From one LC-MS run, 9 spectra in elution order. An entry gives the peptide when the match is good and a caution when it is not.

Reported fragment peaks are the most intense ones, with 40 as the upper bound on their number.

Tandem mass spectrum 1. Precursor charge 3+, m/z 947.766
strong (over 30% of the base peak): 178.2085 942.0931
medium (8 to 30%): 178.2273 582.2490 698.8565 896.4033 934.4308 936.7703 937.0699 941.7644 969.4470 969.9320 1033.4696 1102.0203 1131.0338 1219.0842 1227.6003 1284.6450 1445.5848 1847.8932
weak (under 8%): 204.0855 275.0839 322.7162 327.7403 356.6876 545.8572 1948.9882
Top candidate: C(cam)NLGHGHKHEC(cam)DQGHGHQRGHGLGR (confidence 90%)
Matched peaks: y13²⁺ at 698.8565, y17²⁺ at 969.4470, y18²⁺ at 1033.4696, y19²⁺ at 1102.0203, b2 at 275.0839, b5 at 582.2490, b12 at 1445.5848, parent-H2O³⁺ at 941.7644, parent-NH3³⁺ at 942.0931

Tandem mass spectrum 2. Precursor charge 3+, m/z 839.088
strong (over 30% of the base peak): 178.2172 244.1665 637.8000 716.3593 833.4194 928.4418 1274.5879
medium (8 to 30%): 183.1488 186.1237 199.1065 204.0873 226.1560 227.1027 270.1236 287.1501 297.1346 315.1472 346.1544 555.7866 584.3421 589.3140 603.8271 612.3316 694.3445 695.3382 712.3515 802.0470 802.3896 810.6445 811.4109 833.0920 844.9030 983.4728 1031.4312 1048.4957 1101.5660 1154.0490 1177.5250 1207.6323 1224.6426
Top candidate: QWTNKAVGDKLPEC(cam)EAVC(cam)GKPK (confidence 90%)
Matched peaks: y2 at 244.1665, y5 at 589.3140, y9 at 1048.4957, y10 at 1177.5250, y11 at 1274.5879, y11²⁺ at 637.8000, y12²⁺ at 694.3445, b2 at 315.1472, y2-H2O at 226.1560, b2-H2O at 297.1346, b6-NH3 at 712.3515, b7-NH3 at 811.4109, b9-NH3 at 983.4728, b10-H2O²⁺ at 555.7866, b11-NH3 at 1224.6426, b11-H2O²⁺ at 612.3316, a2 at 287.1501, parent-H2O³⁺ at 833.0920, parent-NH3³⁺ at 833.4194, internal-GK at 186.1237, internal-PE-CO at 199.1065, internal-PE at 227.1027, internal-C(cam)GK at 346.1544

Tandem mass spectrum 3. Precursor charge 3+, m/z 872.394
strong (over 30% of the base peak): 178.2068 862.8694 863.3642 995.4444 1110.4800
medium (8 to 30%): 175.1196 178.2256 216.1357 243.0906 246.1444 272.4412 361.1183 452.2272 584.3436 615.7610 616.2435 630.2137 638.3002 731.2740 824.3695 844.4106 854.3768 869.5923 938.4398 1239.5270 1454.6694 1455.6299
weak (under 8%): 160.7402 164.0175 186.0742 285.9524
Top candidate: unidentified

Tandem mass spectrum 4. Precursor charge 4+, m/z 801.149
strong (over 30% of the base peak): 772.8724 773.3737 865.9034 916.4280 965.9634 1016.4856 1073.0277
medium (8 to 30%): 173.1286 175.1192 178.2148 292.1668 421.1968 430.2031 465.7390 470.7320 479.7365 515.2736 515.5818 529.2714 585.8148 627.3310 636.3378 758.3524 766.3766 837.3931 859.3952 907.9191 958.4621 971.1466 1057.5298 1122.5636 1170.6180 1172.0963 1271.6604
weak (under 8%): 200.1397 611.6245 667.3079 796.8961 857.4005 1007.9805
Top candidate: YKAEEHTVVLTVTGEPC(cam)HFPFQYHRR (confidence 90%)
Matched peaks: y1 at 175.1192, y11²⁺ at 772.8724, y11³⁺ at 515.5818, y12²⁺ at 837.3931, y13²⁺ at 865.9034, y14²⁺ at 916.4280, y15²⁺ at 965.9634, y16²⁺ at 1016.4856, y17²⁺ at 1073.0277, y18²⁺ at 1122.5636, y19²⁺ at 1172.0963, b2 at 292.1668, b6 at 758.3524, b7 at 859.3952, b7²⁺ at 430.2031, b8 at 958.4621, b8²⁺ at 479.7365, b9 at 1057.5298, b9²⁺ at 529.2714, b10 at 1170.6180, b10²⁺ at 585.8148, b11 at 1271.6604, b11²⁺ at 636.3378, y14-NH3²⁺ at 907.9191, y16-NH3²⁺ at 1007.9805, b7-H2O²⁺ at 421.1968, b8-H2O²⁺ at 470.7320, b11-H2O²⁺ at 627.3310, parent-NH3⁴⁺ at 796.8961, internal-KA at 200.1397, y11²⁺ M+1 at 773.3737

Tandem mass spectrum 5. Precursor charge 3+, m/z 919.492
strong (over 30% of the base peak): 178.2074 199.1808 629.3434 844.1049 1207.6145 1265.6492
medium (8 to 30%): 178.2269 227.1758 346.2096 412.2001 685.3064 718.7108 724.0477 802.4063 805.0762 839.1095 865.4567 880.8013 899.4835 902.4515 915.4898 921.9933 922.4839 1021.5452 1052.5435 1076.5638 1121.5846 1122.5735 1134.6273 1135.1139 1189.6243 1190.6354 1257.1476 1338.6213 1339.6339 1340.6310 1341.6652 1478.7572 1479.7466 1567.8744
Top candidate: IIPFNRLTIGEGQQHHLGGAKQAGDV (confidence 60%)
Matched peaks: y9 at 802.4063, y10 at 915.4898, y11 at 1052.5435, y12 at 1189.6243, y24²⁺ at 1265.6492, y24³⁺ at 844.1049, b2 at 227.1758, b14 at 1567.8744, b21²⁺ at 1134.6273, y24-NH3²⁺ at 1257.1476, a2 at 199.1808, y12 M+1 at 1190.6354

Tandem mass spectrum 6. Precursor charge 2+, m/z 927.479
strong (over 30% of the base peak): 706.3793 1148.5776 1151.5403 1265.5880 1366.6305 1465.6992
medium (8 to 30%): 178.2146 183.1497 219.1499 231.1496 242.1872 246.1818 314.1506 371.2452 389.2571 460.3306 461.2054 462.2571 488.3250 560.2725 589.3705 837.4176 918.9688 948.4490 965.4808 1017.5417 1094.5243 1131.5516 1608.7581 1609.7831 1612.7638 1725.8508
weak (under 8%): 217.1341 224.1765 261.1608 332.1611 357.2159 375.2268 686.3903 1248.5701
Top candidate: KLFVTNGEQMPFSEVK (confidence 99%)
Matched peaks: y2 at 246.1818, y3 at 375.2268, y4 at 462.2571, y6 at 706.3793, y7 at 837.4176, y8 at 965.4808, y9 at 1094.5243, y10 at 1151.5403, y11 at 1265.5880, y12 at 1366.6305, y13 at 1465.6992, y14 at 1612.7638, y15 at 1725.8508, b2 at 242.1872, b3 at 389.2571, b4 at 488.3250, b5 at 589.3705, b9 at 1017.5417, b10 at 1148.5776, b14 at 1608.7581, y3-H2O at 357.2159, y8-NH3 at 948.4490, y11-NH3 at 1248.5701, b2-H2O at 224.1765, b3-H2O at 371.2452, b6-NH3 at 686.3903, b10-NH3 at 1131.5516, a4 at 460.3306, parent-NH3²⁺ at 918.9688, internal-LF at 261.1608, internal-PFS-H2O at 314.1506, internal-PFS at 332.1611, internal-PFSE at 461.2054, internal-PFSEV at 560.2725

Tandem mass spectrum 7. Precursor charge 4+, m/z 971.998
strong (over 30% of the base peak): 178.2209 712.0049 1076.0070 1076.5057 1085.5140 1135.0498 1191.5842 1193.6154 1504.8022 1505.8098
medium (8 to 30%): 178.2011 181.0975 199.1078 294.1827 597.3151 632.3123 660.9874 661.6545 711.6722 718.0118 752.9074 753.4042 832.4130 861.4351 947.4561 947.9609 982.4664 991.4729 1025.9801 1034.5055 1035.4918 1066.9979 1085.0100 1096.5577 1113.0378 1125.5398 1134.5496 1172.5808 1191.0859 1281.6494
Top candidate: NMATRPYSIHAHGVQTESSTVIPTLPGETLTYVWK (confidence 90%)
Matched peaks: y9 at 1096.5577, y10 at 1193.6154, y10²⁺ at 597.3151, y13 at 1504.8022, y13²⁺ at 752.9074, b9 at 1034.5055, b15²⁺ at 832.4130, b17²⁺ at 947.4561, b18³⁺ at 660.9874, b20²⁺ at 1085.0100, b21²⁺ at 1134.5496, b22²⁺ at 1191.0859, b18-NH3²⁺ at 982.4664, b19-NH3²⁺ at 1025.9801, b20-H2O²⁺ at 1076.0070, b20-NH3²⁺ at 1076.5057, b21-H2O²⁺ at 1125.5398, internal-PT-H2O at 181.0975, internal-PT at 199.1078, y13²⁺ M+1 at 753.4042, b17²⁺ M+1 at 947.9609, b20²⁺ M+1 at 1085.5140, b21²⁺ M+1 at 1135.0498, y13 M+1 at 1505.8098

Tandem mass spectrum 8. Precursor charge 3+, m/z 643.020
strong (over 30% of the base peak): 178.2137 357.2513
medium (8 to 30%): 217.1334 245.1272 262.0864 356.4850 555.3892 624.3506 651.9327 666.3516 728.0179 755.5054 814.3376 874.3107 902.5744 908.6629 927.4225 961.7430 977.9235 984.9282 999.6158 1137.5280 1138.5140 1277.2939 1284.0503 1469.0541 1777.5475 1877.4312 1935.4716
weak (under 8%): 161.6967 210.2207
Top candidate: no peptide assigned
Seems to contain ions of: TC(cam)PKPDDLPFSIVVPLK (3+), giving b2 at 262.0864, y3 at 357.2513, y5 at 555.3892, y7 at 755.5054, b7 at 814.3376, y8 at 902.5744, b8 at 927.4225

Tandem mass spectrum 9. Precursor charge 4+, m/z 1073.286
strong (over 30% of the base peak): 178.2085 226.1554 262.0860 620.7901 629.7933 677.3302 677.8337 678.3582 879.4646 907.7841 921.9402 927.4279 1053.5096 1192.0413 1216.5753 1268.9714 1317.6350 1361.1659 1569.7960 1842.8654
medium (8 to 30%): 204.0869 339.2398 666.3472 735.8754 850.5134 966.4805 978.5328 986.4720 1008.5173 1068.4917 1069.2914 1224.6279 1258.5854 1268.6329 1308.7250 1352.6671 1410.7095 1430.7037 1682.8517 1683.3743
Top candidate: TC(cam)PKPDDLPFSIVVPLKTFYEPGEEITYSC(cam)KPGYVSR (confidence 90%)
Matched peaks: y6 at 678.3582, y8 at 966.4805, y9 at 1053.5096, y10 at 1216.5753, y11 at 1317.6350, y12 at 1430.7037, y16 at 1842.8654, y16²⁺ at 921.9402, y17²⁺ at 986.4720, y20²⁺ at 1192.0413, y23²⁺ at 1361.1659, y23³⁺ at 907.7841, y24²⁺ at 1410.7095, y33³⁺ at 1268.6329, b2 at 262.0860, b8 at 927.4279, b11 at 1258.5854, b11²⁺ at 629.7933, b13²⁺ at 735.8754, b14 at 1569.7960, b21²⁺ at 1224.6279, y23-NH3²⁺ at 1352.6671, b11-H2O²⁺ at 620.7901, b12-H2O²⁺ at 677.3302, b12-NH3²⁺ at 677.8337, internal-PK at 226.1554, internal-PLK at 339.2398, internal-PKPDDL at 666.3472, y33³⁺ M+1 at 1268.9714

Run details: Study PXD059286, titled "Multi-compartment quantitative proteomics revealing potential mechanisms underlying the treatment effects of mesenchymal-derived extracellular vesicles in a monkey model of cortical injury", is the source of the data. The biological source of the sample is Macaca mulatta. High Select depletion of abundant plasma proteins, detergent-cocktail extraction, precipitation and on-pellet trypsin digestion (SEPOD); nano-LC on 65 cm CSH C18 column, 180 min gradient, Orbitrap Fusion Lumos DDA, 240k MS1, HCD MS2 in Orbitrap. Experimental condition: material: depleted plasma; health: cortical injury of primary motor cortex; time: 14 days after injury (before second infusion). Proteins were cut into peptides with trypsin. Spectra were acquired by HCD fragmentation; the instrument was Orbitrap Fusion Lumos.